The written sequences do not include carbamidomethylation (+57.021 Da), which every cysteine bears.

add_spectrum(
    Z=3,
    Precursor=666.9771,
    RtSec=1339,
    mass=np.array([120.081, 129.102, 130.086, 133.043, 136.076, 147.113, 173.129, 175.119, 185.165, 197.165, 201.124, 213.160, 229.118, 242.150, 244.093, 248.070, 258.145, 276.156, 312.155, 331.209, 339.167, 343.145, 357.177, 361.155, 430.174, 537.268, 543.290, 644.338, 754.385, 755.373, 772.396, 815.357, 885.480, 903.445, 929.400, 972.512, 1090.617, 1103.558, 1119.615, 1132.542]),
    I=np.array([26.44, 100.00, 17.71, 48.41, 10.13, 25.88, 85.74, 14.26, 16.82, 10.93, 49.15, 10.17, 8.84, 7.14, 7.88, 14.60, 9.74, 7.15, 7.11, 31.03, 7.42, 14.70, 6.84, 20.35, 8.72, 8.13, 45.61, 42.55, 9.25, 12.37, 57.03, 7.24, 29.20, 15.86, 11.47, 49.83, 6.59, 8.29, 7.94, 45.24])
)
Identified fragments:
* 120.081 = imm. F
* 129.102 = y1-H2O
* 130.086 = y1-NH3
* 136.076 = imm. Y
* 147.113 = y1
* 258.145 = y2-H2O
* 276.156 = y2
* 537.268 = y4
* 815.357 = y6
* 929.400 = y7
Sequences that fit:
1. KLATEFENHNYDNFEK, 90%
Mods: none
Calculated mass: 1997.9119 Da
Precursor mass error: -1.2 ppm
Bonds covered: 5 of 15
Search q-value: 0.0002
Observed mass: 1997.909 Da
Residues the ladder does not order: K1-H9, Y11-D12, N13-F14
Another precursor seems to contribute: SICSLQTPDGVR, 2+, precursor 666.83. Ions: y1 175.119, b2 201.124, y3 331.209, b3 361.155, y5 543.290, y6 644.338, y7 772.396, y8 885.480, y9 972.512, y10 1132.542

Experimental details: Cleaved with trypsin. Data were collected with HCD fragmentation on Q Exactive HF.